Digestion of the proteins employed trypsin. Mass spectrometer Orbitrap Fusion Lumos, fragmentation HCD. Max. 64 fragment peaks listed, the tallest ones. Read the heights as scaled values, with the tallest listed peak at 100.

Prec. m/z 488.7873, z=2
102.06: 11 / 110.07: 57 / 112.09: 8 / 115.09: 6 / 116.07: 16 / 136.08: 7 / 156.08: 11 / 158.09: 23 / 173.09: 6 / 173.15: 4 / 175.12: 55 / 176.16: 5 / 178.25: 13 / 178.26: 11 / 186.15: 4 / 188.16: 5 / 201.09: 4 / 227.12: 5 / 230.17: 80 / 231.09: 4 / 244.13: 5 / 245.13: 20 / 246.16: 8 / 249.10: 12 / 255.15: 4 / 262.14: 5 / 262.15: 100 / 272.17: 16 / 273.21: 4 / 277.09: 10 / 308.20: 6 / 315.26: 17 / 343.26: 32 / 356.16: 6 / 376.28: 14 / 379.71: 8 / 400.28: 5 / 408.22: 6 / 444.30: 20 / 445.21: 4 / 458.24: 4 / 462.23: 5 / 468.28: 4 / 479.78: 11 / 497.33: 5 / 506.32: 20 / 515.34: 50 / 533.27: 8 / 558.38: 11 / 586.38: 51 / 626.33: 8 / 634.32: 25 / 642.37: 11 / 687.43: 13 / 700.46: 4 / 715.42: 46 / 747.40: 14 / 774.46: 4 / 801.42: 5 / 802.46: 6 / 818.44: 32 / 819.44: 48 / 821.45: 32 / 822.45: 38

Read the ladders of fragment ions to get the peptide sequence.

The 2+ precursor ion, m/z 488.7873, has neutral mass 975.560 Da.

Series: y; read from: C-terminus; start: water plus a proton (19.018):
y1 175.12: +156.10 = R
y2 262.15: +87.03 = S
y4 462.23: +200.08 = a gap that may be A + E (this step gives no order)
y5 533.27: +71.04 = A
y6 634.32: +101.05 = T
From the end of the y ladder to the whole peptide (MH+): 342.25 = L/I with the terminal +229.16

Here is the b series, read from the N-terminus and starting from a proton (1.007):
b1 343.26: +342.25 = L/I with the terminal +229.16
b2 444.30: +101.04 = T
b3 515.34: +71.04 = A
b4 586.38: +71.04 = A
b5 715.42: +129.04 = E
b6 802.46: +87.04 = S
How far from the last b ion to MH+ minus water? 156.10 = R

The match is the peptide (tmt)-LTAAESR. Its calculated mass is 975.555 Da. The masses do not tell L from I, so that choice is not read from the ladders.

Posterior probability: 0.99
Peak annotations: {"Imm-E": 102.06, "Imm-R-NH3": 112.09, "y(1)-NH3": 158.09, "int(TA)": 173.09, "y(1)": 175.12, "int(AE)": 201.09, "whole tag": 230.17, "int(TAA)": 244.13, "y(2)-NH3": 245.13, "y(2)": 262.15, "a(1)": 315.26, "b(1)": 343.26, "b(2)": 444.30, "y(4)-NH3": 445.21, "y(4)": 462.23, "p-H2O 2+": 479.78, "b(3)-H2O": 497.33, "b(3)": 515.34, "y(5)": 533.27, "a(4)": 558.38, "b(4)": 586.38, "y(6)": 634.32, "a(5)": 687.43, "b(5)": 715.42, "a(6)": 774.46, "b(6)": 802.46}